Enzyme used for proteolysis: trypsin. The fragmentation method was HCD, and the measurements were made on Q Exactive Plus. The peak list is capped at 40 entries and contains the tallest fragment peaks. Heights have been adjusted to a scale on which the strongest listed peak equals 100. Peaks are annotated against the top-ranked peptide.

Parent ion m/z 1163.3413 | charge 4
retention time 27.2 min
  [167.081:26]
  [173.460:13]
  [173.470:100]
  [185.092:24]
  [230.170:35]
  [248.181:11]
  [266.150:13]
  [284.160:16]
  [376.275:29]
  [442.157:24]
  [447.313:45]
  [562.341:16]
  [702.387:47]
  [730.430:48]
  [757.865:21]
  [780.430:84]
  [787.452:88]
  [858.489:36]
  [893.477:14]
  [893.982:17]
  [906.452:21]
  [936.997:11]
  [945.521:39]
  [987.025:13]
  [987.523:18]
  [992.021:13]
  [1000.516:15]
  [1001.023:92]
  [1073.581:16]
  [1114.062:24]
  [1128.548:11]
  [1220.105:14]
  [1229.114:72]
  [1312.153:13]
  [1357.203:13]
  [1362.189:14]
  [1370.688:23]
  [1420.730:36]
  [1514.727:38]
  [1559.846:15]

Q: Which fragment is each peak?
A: y1 376.275, y2 447.313, y3 562.341, y5 730.430, y6 787.452, y7 858.489, y8 945.521, y9 1073.581, y13 1514.727, y13++ 757.865, y16++ 906.452, b4 702.387, b7 1000.516, b10 1559.846, b10++ 780.430, b12++ 893.477, b13++ 936.997, b14++ 1001.023, b16++ 1114.062, b18++ 1229.114, b21++ 1370.688, b14-H2O++ 992.021, b18-H2O++ 1220.105, b20-H2O++ 1312.153, b21-NH3++ 1362.189, int(PS-H2O) 167.081, int(PS) 185.092, int(PSV-H2O) 266.150, int(PSV) 284.160, int(PDND) 442.157, whole tag 230.170, b12++ isotope 893.982

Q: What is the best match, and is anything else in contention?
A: (tmt)-ETIEPNSMAK(tmt)PESQPETEPSVVPSLPDNDQSAGPADAK(tmt)
Confidence in the match: very high
Close rivals: none close

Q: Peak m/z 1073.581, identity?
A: m/z 1073.581: y9, the last 9 residues (QSAGPADAK), charge 1+.